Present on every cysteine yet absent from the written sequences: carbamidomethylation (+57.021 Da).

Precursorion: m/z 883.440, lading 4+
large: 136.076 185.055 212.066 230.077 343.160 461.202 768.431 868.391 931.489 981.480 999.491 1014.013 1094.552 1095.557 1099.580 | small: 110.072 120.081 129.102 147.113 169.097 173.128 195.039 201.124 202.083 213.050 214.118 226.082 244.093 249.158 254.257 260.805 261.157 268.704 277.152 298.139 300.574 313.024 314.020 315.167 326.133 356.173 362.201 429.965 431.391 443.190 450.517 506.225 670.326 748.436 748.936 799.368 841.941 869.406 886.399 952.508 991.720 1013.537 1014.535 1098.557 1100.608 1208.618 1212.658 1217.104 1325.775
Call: FAHTNVESLVNEYDDN[+0.9840]GEGIILFRPSHLTNK (0.75); else FAHTNVESLVNEYDDNGEGIILFRPSHLTNK via the M+1 peak (0.15)
Protein match: Protein disulfide-isomerase A3 (PDIA3, P30101)
Location: 184-214
Neutral mass: 3529.731 Da
Peak assignments (best match):
147.113  y1
261.157  y2
362.201  y3
1099.580  y9
1325.775  y11
748.436  y13++
1014.013  y18++
1095.557  y19++
1217.104  y21++
356.173  b3
670.326  b6
799.368  b7
886.399  b8
999.491  b9
1098.557  b10
129.102  y1-H2O
868.391  b8-H2O
981.480  b9-H2O
226.082  int(GEG-H2O)
244.093  int(GEG)
315.167  int(TNV)
343.160  int(NVE)
506.225  int(VNEY)
110.072  imm. H
120.081  imm. F
136.076  imm. Y
748.936  y13++ 13C

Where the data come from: In terms of species, the sample is from Homo sapiens. The peptides result from digestion with trypsin. Fragment ions were generated by HCD.